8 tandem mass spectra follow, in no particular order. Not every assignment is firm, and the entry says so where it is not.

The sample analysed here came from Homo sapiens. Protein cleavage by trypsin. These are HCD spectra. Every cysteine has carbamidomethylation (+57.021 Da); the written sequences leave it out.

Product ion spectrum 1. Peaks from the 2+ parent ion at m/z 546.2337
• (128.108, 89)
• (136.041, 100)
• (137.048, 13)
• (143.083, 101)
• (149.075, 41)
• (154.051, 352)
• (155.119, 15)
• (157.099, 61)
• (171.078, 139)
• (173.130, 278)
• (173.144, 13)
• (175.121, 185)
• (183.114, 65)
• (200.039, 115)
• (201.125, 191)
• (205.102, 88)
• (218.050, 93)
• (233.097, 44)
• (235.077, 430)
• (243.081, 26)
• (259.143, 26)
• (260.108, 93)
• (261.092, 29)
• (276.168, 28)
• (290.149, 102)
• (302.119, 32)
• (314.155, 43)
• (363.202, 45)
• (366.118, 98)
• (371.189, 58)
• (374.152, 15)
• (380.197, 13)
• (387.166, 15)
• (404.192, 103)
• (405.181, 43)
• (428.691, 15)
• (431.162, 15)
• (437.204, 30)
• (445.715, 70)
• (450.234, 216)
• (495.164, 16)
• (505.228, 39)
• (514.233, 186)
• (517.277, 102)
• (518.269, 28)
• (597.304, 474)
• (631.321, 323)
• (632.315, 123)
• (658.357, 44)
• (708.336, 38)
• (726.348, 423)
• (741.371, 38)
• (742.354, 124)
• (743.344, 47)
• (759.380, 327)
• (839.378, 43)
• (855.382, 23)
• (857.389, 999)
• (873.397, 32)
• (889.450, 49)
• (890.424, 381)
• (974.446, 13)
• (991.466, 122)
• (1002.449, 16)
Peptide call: SM[Oxidation]MEFSSTR
Match probability: 99%
Alternative assignments: none
Share of listed intensity explained: 48%
Bond coverage: 7 of 8
Precursor neutral mass: 1090.453 Da
Fragment annotation:
• (128.108, 89) = none
• (136.041, 100) = none
• (137.048, 13) = none
• (143.083, 101) = none
• (149.075, 41) = none
• (154.051, 352) = none
• (155.119, 15) = none
• (157.099, 61) = none
• (171.078, 139) = b2-CH4SO
• (173.130, 278) = none
• (173.144, 13) = none
• (175.121, 185) = y1
• (183.114, 65) = none
• (200.039, 115) = none
• (201.125, 191) = none
• (205.102, 88) = none
• (218.050, 93) = none
• (233.097, 44) = internal ME-CO
• (235.077, 430) = b2
• (243.081, 26) = internal ME-H2O
• (259.143, 26) = y2-NH3
• (260.108, 93) = none
• (261.092, 29) = internal ME
• (276.168, 28) = y2
• (290.149, 102) = y5-H2O 2+
• (302.119, 32) = b3-CH4SO
• (314.155, 43) = none
• (363.202, 45) = y3
• (366.118, 98) = b3
• (371.189, 58) = none
• (374.152, 15) = none
• (380.197, 13) = none
• (387.166, 15) = none
• (404.192, 103) = none
• (405.181, 43) = none
• (428.691, 15) = none
• (431.162, 15) = b4-CH4SO
• (437.204, 30) = none
• (445.715, 70) = none
• (450.234, 216) = y4
• (495.164, 16) = b4
• (505.228, 39) = none
• (514.233, 186) = prec-CH4SO 2+
• (517.277, 102) = none
• (518.269, 28) = none
• (597.304, 474) = y5
• (631.321, 323) = none
• (632.315, 123) = none
• (658.357, 44) = none
• (708.336, 38) = y6-H2O
• (726.348, 423) = y6
• (741.371, 38) = none
• (742.354, 124) = none
• (743.344, 47) = none
• (759.380, 327) = none
• (839.378, 43) = y7-H2O
• (855.382, 23) = none
• (857.389, 999) = y7
• (873.397, 32) = none
• (889.450, 49) = none
• (890.424, 381) = none
• (974.446, 13) = none
• (991.466, 122) = none
• (1002.449, 16) = none

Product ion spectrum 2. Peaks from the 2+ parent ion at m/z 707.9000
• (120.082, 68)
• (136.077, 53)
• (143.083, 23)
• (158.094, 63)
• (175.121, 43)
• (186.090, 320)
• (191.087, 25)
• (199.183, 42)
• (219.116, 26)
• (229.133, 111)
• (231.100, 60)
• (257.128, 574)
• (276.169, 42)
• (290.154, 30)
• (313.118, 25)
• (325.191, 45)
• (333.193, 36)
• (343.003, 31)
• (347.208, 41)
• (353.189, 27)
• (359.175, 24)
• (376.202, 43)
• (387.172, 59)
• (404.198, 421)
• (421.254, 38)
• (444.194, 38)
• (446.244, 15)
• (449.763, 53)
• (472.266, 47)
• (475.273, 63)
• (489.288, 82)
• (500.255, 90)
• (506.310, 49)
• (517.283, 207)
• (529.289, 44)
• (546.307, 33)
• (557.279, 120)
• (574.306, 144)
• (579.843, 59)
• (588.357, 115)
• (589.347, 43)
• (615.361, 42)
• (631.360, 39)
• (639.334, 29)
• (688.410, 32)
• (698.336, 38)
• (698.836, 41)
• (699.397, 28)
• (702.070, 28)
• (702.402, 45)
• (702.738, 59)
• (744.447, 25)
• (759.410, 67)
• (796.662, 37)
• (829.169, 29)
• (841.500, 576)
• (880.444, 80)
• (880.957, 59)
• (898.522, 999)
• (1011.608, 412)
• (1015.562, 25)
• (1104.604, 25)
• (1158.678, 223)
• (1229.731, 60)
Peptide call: NAAFLGPGVLQATR
Match probability: 99%
Alternative assignments: none
Share of listed intensity explained: 81%
Bond coverage: 11 of 13
Precursor neutral mass: 1413.785 Da
Fragment annotation:
• (120.082, 68) = imm. F
• (136.077, 53) = none
• (143.083, 23) = internal AA
• (158.094, 63) = a2
• (175.121, 43) = y1
• (186.090, 320) = b2
• (191.087, 25) = none
• (199.183, 42) = none
• (219.116, 26) = internal AF
• (229.133, 111) = a3
• (231.100, 60) = none
• (257.128, 574) = b3
• (276.169, 42) = y2
• (290.154, 30) = internal AAF
• (313.118, 25) = none
• (325.191, 45) = internal LGPG
• (333.193, 36) = none
• (343.003, 31) = none
• (347.208, 41) = y3
• (353.189, 27) = none
• (359.175, 24) = none
• (376.202, 43) = a4
• (387.172, 59) = b4-NH3
• (404.198, 421) = b4
• (421.254, 38) = y8 2+
• (444.194, 38) = none
• (446.244, 15) = none
• (449.763, 53) = y9 2+
• (472.266, 47) = none
• (475.273, 63) = y4
• (489.288, 82) = a5
• (500.255, 90) = b5-NH3
• (506.310, 49) = y10 2+
• (517.283, 207) = b5
• (529.289, 44) = none
• (546.307, 33) = a6
• (557.279, 120) = b6-NH3
• (574.306, 144) = b6
• (579.843, 59) = y11 2+
• (588.357, 115) = y5
• (589.347, 43) = none
• (615.361, 42) = y12 2+
• (631.360, 39) = none
• (639.334, 29) = none
• (688.410, 32) = none
• (698.336, 38) = none
• (698.836, 41) = none
• (699.397, 28) = none
• (702.070, 28) = none
• (702.402, 45) = none
• (702.738, 59) = none
• (744.447, 25) = y7
• (759.410, 67) = none
• (796.662, 37) = none
• (829.169, 29) = none
• (841.500, 576) = y8
• (880.444, 80) = none
• (880.957, 59) = none
• (898.522, 999) = y9
• (1011.608, 412) = y10
• (1015.562, 25) = none
• (1104.604, 25) = none
• (1158.678, 223) = y11
• (1229.731, 60) = none

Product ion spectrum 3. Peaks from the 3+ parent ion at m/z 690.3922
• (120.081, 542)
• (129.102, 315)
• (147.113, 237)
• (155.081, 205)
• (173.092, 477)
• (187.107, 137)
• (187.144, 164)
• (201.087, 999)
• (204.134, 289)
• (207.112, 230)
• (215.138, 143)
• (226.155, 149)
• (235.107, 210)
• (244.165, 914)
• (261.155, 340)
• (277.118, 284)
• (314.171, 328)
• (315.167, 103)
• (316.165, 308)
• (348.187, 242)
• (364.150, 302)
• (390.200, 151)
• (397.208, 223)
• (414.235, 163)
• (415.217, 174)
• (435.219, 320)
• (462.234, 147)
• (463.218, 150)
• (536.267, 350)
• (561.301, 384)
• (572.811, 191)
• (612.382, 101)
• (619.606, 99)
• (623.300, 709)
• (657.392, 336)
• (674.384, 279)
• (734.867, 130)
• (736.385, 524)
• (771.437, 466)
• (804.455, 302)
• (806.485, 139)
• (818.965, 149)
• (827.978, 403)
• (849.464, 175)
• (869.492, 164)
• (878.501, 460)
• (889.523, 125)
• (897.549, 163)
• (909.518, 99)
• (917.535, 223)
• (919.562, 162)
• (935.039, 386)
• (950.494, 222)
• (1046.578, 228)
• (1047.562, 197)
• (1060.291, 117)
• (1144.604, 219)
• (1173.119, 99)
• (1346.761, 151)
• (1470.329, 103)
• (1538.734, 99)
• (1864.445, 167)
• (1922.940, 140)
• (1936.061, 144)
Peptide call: AELTLGLRAPPTLLSTSSGGK
Match probability: 99%
Alternative assignments: none
Share of listed intensity explained: 53%
Bond coverage: 15 of 20
Precursor neutral mass: 2068.155 Da
Fragment annotation:
• (120.081, 542) = none
• (129.102, 315) = y1-H2O
• (147.113, 237) = y1
• (155.081, 205) = none
• (173.092, 477) = a2
• (187.107, 137) = y2-NH3
• (187.144, 164) = internal LT-CO
• (201.087, 999) = b2
• (204.134, 289) = y2
• (207.112, 230) = none
• (215.138, 143) = internal LT
• (226.155, 149) = none
• (235.107, 210) = none
• (244.165, 914) = none
• (261.155, 340) = y3
• (277.118, 284) = none
• (314.171, 328) = b3
• (315.167, 103) = none
• (316.165, 308) = none
• (348.187, 242) = y4
• (364.150, 302) = none
• (390.200, 151) = none
• (397.208, 223) = b4-H2O
• (414.235, 163) = none
• (415.217, 174) = b4
• (435.219, 320) = y5
• (462.234, 147) = none
• (463.218, 150) = none
• (536.267, 350) = y6
• (561.301, 384) = none
• (572.811, 191) = y12 2+
• (612.382, 101) = none
• (619.606, 99) = none
• (623.300, 709) = y7
• (657.392, 336) = none
• (674.384, 279) = none
• (734.867, 130) = none
• (736.385, 524) = y8
• (771.437, 466) = y16 2+
• (804.455, 302) = none
• (806.485, 139) = none
• (818.965, 149) = y17-H2O 2+
• (827.978, 403) = y17 2+
• (849.464, 175) = y9
• (869.492, 164) = y18-H2O 2+
• (878.501, 460) = y18 2+
• (889.523, 125) = none
• (897.549, 163) = none
• (909.518, 99) = none
• (917.535, 223) = none
• (919.562, 162) = none
• (935.039, 386) = y19 2+
• (950.494, 222) = none
• (1046.578, 228) = none
• (1047.562, 197) = y11
• (1060.291, 117) = none
• (1144.604, 219) = y12
• (1173.119, 99) = none
• (1346.761, 151) = none
• (1470.329, 103) = none
• (1538.734, 99) = none
• (1864.445, 167) = none
• (1922.940, 140) = none
• (1936.061, 144) = none

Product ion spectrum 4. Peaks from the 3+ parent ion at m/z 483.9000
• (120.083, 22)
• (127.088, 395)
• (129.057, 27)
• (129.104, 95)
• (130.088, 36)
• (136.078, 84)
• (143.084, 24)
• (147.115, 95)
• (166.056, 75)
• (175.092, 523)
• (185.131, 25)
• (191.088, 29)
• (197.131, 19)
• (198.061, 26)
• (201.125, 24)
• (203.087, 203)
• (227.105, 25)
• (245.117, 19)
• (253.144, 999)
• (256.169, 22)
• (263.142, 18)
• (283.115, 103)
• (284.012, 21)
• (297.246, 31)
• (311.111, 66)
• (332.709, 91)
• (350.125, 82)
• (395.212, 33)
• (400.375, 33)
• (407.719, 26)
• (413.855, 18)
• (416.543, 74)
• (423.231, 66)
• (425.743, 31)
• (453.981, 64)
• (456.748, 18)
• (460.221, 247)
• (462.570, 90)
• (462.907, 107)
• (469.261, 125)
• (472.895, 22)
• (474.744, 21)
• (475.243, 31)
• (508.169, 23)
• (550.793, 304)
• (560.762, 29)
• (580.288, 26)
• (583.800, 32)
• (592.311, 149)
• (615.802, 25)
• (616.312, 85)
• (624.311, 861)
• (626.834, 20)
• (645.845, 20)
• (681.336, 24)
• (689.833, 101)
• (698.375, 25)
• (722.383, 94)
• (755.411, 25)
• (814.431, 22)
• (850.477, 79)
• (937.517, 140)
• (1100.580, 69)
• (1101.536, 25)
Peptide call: AMM[Oxidation]YSGELKFEK
Match probability: 99%
Alternative assignments: none
Share of listed intensity explained: 61%
Bond coverage: 8 of 11
Precursor neutral mass: 1448.678 Da
Fragment annotation:
• (120.083, 22) = imm. F
• (127.088, 395) = none
• (129.057, 27) = none
• (129.104, 95) = y1-H2O
• (130.088, 36) = y1-NH3
• (136.078, 84) = imm. Y
• (143.084, 24) = none
• (147.115, 95) = y1
• (166.056, 75) = none
• (175.092, 523) = a2
• (185.131, 25) = none
• (191.088, 29) = none
• (197.131, 19) = none
• (198.061, 26) = none
• (201.125, 24) = none
• (203.087, 203) = b2
• (227.105, 25) = none
• (245.117, 19) = none
• (253.144, 999) = none
• (256.169, 22) = none
• (263.142, 18) = none
• (283.115, 103) = internal M[Oxidation]Y-CO
• (284.012, 21) = none
• (297.246, 31) = none
• (311.111, 66) = internal M[Oxidation]Y
• (332.709, 91) = y5 2+
• (350.125, 82) = b3
• (395.212, 33) = none
• (400.375, 33) = none
• (407.719, 26) = none
• (413.855, 18) = none
• (416.543, 74) = y10 3+
• (423.231, 66) = y3
• (425.743, 31) = y7 2+
• (453.981, 64) = none
• (456.748, 18) = none
• (460.221, 247) = y11 3+
• (462.570, 90) = prec-CH4SO 3+
• (462.907, 107) = prec-CH4SO 3+ iso1
• (469.261, 125) = y8 2+
• (472.895, 22) = none
• (474.744, 21) = none
• (475.243, 31) = none
• (508.169, 23) = none
• (550.793, 304) = y9 2+
• (560.762, 29) = none
• (580.288, 26) = none
• (583.800, 32) = none
• (592.311, 149) = y10-CH4SO 2+
• (615.802, 25) = y10-NH3 2+
• (616.312, 85) = none
• (624.311, 861) = y10 2+
• (626.834, 20) = none
• (645.845, 20) = none
• (681.336, 24) = none
• (689.833, 101) = y11 2+
• (698.375, 25) = none
• (722.383, 94) = none
• (755.411, 25) = none
• (814.431, 22) = none
• (850.477, 79) = y7
• (937.517, 140) = y8
• (1100.580, 69) = y9
• (1101.536, 25) = none

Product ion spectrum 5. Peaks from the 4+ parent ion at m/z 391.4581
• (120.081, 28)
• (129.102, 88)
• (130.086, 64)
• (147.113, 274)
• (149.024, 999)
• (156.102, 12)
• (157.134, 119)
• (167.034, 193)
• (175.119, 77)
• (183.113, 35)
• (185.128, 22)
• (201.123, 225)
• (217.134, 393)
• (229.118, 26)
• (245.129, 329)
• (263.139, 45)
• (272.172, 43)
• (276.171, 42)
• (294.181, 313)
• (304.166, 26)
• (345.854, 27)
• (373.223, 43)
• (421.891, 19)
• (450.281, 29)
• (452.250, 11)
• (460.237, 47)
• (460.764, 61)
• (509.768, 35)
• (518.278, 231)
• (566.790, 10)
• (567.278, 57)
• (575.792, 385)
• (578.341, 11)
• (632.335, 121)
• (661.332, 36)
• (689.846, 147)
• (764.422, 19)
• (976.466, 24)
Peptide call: ALDLDDRWQFKR
Match probability: 99%
Alternative assignments: none
Share of listed intensity explained: 40%
Bond coverage: 9 of 11
Precursor neutral mass: 1561.803 Da
Fragment annotation:
• (120.081, 28) = imm. F
• (129.102, 88) = none
• (130.086, 64) = none
• (147.113, 274) = none
• (149.024, 999) = none
• (156.102, 12) = none
• (157.134, 119) = a2
• (167.034, 193) = none
• (175.119, 77) = y1
• (183.113, 35) = none
• (185.128, 22) = b2
• (201.123, 225) = none
• (217.134, 393) = y3-NH3 2+
• (229.118, 26) = none
• (245.129, 329) = none
• (263.139, 45) = none
• (272.172, 43) = none
• (276.171, 42) = none
• (294.181, 313) = none
• (304.166, 26) = none
• (345.854, 27) = y7 3+
• (373.223, 43) = none
• (421.891, 19) = y9 3+
• (450.281, 29) = y3
• (452.250, 11) = y6-NH3 2+
• (460.237, 47) = y10 3+
• (460.764, 61) = y6 2+
• (509.768, 35) = y7-NH3 2+
• (518.278, 231) = y7 2+
• (566.790, 10) = y8-H2O 2+
• (567.278, 57) = y8-NH3 2+
• (575.792, 385) = y8 2+
• (578.341, 11) = y4
• (632.335, 121) = y9 2+
• (661.332, 36) = none
• (689.846, 147) = y10 2+
• (764.422, 19) = y5
• (976.466, 24) = none

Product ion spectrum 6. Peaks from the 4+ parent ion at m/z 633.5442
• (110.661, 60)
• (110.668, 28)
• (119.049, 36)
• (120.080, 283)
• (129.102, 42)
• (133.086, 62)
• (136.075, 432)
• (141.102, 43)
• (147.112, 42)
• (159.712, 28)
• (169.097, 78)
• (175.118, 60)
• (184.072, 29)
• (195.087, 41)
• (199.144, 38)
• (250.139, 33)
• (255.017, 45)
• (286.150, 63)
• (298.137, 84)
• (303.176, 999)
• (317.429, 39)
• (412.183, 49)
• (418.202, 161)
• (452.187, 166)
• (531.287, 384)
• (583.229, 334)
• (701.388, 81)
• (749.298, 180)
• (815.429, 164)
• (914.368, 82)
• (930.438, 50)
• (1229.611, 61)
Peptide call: HGEQMPSFYPAENLDNGLIDQR
Match probability: 90%
Alternative assignments: none
Share of listed intensity explained: 86%
Bond coverage: 10 of 21
Precursor neutral mass: 2530.148 Da
Fragment annotation:
• (110.661, 60) = none
• (110.668, 28) = none
• (119.049, 36) = none
• (120.080, 283) = imm. F
• (129.102, 42) = none
• (133.086, 62) = none
• (136.075, 432) = imm. Y
• (141.102, 43) = internal PA-CO
• (147.112, 42) = none
• (159.712, 28) = none
• (169.097, 78) = internal PA
• (175.118, 60) = y1
• (184.072, 29) = none
• (195.087, 41) = b2
• (199.144, 38) = none
• (250.139, 33) = none
• (255.017, 45) = none
• (286.150, 63) = y2-NH3
• (298.137, 84) = internal PAE
• (303.176, 999) = y2
• (317.429, 39) = none
• (412.183, 49) = internal PAEN
• (418.202, 161) = y3
• (452.187, 166) = b4
• (531.287, 384) = y4
• (583.229, 334) = b5
• (701.388, 81) = y6
• (749.298, 180) = b7-H2O
• (815.429, 164) = y7
• (914.368, 82) = b8
• (930.438, 50) = none
• (1229.611, 61) = none

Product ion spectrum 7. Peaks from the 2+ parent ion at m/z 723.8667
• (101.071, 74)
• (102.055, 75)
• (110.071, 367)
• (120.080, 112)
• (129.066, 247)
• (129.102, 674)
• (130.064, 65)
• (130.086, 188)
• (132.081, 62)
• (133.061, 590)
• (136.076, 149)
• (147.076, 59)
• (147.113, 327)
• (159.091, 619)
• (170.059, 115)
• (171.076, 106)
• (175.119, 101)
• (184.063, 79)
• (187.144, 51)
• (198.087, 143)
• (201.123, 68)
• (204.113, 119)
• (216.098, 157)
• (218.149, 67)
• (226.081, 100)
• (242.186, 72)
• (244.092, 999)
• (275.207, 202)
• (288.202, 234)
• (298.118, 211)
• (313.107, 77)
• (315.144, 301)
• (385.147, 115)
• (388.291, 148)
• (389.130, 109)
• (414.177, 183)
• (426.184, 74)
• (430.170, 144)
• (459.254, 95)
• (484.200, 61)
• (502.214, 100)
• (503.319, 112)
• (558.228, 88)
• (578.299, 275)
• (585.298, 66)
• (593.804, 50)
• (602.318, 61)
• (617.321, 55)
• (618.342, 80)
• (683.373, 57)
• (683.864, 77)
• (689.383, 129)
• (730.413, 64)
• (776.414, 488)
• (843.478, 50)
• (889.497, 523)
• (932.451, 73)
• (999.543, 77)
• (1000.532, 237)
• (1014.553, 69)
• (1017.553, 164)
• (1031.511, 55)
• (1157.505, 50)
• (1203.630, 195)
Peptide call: N[Deamidated]QWQLSADDLKK
Match probability: 60%
Alternative assignments: NQ[Deamidated]WQLSADDLKK [40%]
Positional isomers that this scan does not fully resolve.
Precursor neutral mass: 1445.719 Da
Fragment annotation for the leading candidate:
• (101.071, 74) = imm. Q
• (102.055, 75) = none
• (110.071, 367) = none
• (120.080, 112) = none
• (129.066, 247) = none
• (129.102, 674) = y1-H2O
• (130.064, 65) = none
• (130.086, 188) = y1-NH3
• (132.081, 62) = none
• (133.061, 590) = none
• (136.076, 149) = none
• (147.076, 59) = none
• (147.113, 327) = y1
• (159.091, 619) = imm. W
• (170.059, 115) = none
• (171.076, 106) = none
• (175.119, 101) = none
• (184.063, 79) = none
• (187.144, 51) = none
• (198.087, 143) = none
• (201.123, 68) = internal LS
• (204.113, 119) = none
• (216.098, 157) = a2
• (218.149, 67) = none
• (226.081, 100) = b2-H2O
• (242.186, 72) = internal LK
• (244.092, 999) = b2
• (275.207, 202) = y2
• (288.202, 234) = none
• (298.118, 211) = none
• (313.107, 77) = none
• (315.144, 301) = internal QW
• (385.147, 115) = none
• (388.291, 148) = y3
• (389.130, 109) = internal SADD
• (414.177, 183) = none
• (426.184, 74) = none
• (430.170, 144) = b3
• (459.254, 95) = none
• (484.200, 61) = none
• (502.214, 100) = none
• (503.319, 112) = y4
• (558.228, 88) = b4
• (578.299, 275) = none
• (585.298, 66) = none
• (593.804, 50) = y10-NH3 2+
• (602.318, 61) = y10 2+
• (617.321, 55) = none
• (618.342, 80) = y5
• (683.373, 57) = none
• (683.864, 77) = none
• (689.383, 129) = y6
• (730.413, 64) = none
• (776.414, 488) = y7
• (843.478, 50) = none
• (889.497, 523) = y8
• (932.451, 73) = none
• (999.543, 77) = y9-H2O
• (1000.532, 237) = y9-NH3
• (1014.553, 69) = none
• (1017.553, 164) = y9
• (1031.511, 55) = none
• (1157.505, 50) = none
• (1203.630, 195) = y10

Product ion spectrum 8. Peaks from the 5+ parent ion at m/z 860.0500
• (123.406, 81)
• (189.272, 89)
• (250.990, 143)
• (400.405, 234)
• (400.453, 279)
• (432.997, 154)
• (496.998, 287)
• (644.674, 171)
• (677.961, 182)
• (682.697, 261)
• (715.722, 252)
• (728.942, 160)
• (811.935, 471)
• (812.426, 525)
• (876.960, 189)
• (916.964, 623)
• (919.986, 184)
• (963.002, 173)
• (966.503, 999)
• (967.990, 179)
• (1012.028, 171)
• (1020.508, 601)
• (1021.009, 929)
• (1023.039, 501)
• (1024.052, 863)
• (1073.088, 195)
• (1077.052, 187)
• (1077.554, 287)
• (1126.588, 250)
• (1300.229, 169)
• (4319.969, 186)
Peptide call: EDDKYRLDLLTQAGVDVIVLDSSQGNSVYQIAMVHYIK
Match probability: 60%
Alternative assignments: none
Precursor neutral mass: 4295.214 Da
Fragment annotation:
• (123.406, 81) = none
• (189.272, 89) = none
• (250.990, 143) = none
• (400.405, 234) = none
• (400.453, 279) = none
• (432.997, 154) = none
• (496.998, 287) = none
• (644.674, 171) = b17 3+
• (677.961, 182) = none
• (682.697, 261) = none
• (715.722, 252) = none
• (728.942, 160) = none
• (811.935, 471) = y14 2+
• (812.426, 525) = none
• (876.960, 189) = none
• (916.964, 623) = b16 2+
• (919.986, 184) = none
• (963.002, 173) = y17 2+
• (966.503, 999) = b17 2+
• (967.990, 179) = none
• (1012.028, 171) = none
• (1020.508, 601) = y18 2+
• (1021.009, 929) = y18 2+ iso1
• (1023.039, 501) = b18 2+
• (1024.052, 863) = none
• (1073.088, 195) = none
• (1077.052, 187) = y19 2+
• (1077.554, 287) = y19 2+ iso1
• (1126.588, 250) = y20 2+
• (1300.229, 169) = none
• (4319.969, 186) = none